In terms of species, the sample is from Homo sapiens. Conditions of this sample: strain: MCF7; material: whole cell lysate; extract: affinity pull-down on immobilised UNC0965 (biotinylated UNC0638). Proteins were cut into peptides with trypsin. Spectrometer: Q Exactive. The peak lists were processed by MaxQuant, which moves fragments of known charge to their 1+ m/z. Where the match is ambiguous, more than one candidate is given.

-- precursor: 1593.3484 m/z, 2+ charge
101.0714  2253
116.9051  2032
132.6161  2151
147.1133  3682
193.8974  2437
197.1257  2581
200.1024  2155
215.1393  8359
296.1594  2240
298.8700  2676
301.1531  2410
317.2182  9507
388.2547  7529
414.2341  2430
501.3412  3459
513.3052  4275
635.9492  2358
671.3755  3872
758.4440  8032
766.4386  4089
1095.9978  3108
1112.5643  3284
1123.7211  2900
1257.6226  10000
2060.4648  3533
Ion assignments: y1 +K at 147.1133, y3 +GL at 317.2182, y4 +A at 388.2547, y5 +L at 501.3412, y7 +QE at 758.4440, b2 +LT at 215.1393, b4 +AQ at 414.2341, b5 +V at 513.3052, b7 +AS at 671.3755, y10-NH3 at 1112.5643, b2-H2O at 197.1257, b8-H2O at 766.4386, int. AQ at 200.1024, int. TAQ at 301.1531, imm. Q at 101.0714
Rank 1: LTAQVASLTSELTTLNATIQQQDQELAGLK (prob. 90%)
Modifications: none | Formula: C136H233N37O50 | Theoretical neutral mass: 3184.6827 Da | Precursor error: -0.1 ppm | Share of listed intensity explained: 67% | Backbone bonds with an ion: 9 of 29 | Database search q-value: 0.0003 | From protein: Nuclear mitotic apparatus protein 1 (NUMA1, Q14980) | Location: 496-525 | Organism: Homo sapiens | Observed mass: 3184.682 Da | Order taken from the database: L1-T2, A3-Q4, A6-S7, L8-D23, Q24-E25, G28-L29